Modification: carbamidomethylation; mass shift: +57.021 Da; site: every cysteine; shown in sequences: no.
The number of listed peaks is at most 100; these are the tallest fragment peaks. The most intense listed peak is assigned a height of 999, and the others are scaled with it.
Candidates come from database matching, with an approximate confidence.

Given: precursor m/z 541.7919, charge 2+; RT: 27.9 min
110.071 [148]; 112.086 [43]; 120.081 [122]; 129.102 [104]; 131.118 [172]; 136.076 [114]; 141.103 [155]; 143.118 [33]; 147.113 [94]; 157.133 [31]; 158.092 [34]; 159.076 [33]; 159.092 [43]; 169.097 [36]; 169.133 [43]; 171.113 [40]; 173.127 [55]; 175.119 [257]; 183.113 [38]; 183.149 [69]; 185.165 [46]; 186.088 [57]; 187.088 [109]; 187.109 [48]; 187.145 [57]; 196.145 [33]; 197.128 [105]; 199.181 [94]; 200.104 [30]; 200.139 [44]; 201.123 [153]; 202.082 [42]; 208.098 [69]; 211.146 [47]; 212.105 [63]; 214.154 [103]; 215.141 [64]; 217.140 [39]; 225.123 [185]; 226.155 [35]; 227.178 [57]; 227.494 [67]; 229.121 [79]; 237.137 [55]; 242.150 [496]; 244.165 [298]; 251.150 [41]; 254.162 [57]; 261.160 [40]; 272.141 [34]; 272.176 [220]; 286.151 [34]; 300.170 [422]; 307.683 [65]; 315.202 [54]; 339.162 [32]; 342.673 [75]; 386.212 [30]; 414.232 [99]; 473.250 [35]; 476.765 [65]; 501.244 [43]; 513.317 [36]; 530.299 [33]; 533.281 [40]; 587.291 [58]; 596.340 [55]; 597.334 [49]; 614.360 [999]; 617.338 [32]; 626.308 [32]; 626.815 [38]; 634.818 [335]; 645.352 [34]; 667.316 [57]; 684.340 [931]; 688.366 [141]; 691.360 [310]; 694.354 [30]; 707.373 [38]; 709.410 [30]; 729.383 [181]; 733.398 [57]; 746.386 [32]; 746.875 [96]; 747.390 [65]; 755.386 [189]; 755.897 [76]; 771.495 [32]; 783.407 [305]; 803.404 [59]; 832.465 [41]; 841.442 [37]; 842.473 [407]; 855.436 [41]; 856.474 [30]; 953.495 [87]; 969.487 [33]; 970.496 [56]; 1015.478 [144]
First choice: LWVPNSPNR
Posterior probability: 0.99
Modifications: none
Molecular formula: C49H75N15O13
Monoisotopic mass: 1081.5669 Da
Mass error: +2.2 ppm
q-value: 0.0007
Organism: Bos taurus
Measured neutral mass: 1081.569 Da
Stretches of unproven order: P7-N8
Interpreted peaks: immonium R-17 = 112.086 | y1-17 = 158.092 | immonium W = 159.092 | y1 = 175.119 | a2 = 272.176 | b2 = 300.170 | y6^2+ = 342.673 | y3 = 386.212 | y4 = 473.250 | parent-17^2+ = 533.281 | y5 = 587.291 | y6-17 = 667.316 | y6 = 684.340 | y7 = 783.407 | y8 = 969.487

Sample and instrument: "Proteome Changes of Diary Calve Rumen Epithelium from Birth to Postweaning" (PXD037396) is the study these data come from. The sample under study is from Bos taurus. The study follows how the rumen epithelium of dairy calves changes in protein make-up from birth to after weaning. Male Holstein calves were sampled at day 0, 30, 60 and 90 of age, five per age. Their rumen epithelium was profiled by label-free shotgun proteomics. Recorded for this sample: strain: Holstein; material: rumen epithelium. The peptides result from digestion with trypsin. Mass spectrometer: Q Exactive HF. Fragmentation method: HCD.